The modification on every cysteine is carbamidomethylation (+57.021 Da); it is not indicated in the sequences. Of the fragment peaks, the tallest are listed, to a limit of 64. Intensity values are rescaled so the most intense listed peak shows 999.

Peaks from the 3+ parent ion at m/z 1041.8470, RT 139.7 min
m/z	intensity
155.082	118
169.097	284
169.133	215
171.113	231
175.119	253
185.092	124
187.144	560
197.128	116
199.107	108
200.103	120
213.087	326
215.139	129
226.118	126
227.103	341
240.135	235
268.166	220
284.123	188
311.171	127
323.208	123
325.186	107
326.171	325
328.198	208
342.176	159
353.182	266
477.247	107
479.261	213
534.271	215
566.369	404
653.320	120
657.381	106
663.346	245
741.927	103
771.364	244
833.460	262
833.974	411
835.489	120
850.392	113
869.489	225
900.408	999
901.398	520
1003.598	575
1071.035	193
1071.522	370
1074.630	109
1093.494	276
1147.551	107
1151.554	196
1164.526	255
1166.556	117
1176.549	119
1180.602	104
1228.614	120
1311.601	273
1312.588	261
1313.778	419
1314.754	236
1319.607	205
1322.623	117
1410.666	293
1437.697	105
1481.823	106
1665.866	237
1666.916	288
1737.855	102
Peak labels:
b2: 171.11
y5: 534.27
y8: 850.39
y10: 1093.49
y11: 1164.53
y12: 1311.60
y13: 1410.67
Hits:
#1 GLAGGPDTPPPFHAIATIVFADQNAMNAAMK [60%]
Observed mass: 3122.519 Da

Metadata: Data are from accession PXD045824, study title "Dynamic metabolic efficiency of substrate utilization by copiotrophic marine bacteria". Species in the dataset: Alteromonas macleodii and Ruegeria pomeroyi DSS-3. The sample: strain: DSS-3; material: cells; medium: glucose + acetate. Proteins were cut into peptides with trypsin. The measurements were made on Orbitrap Fusion.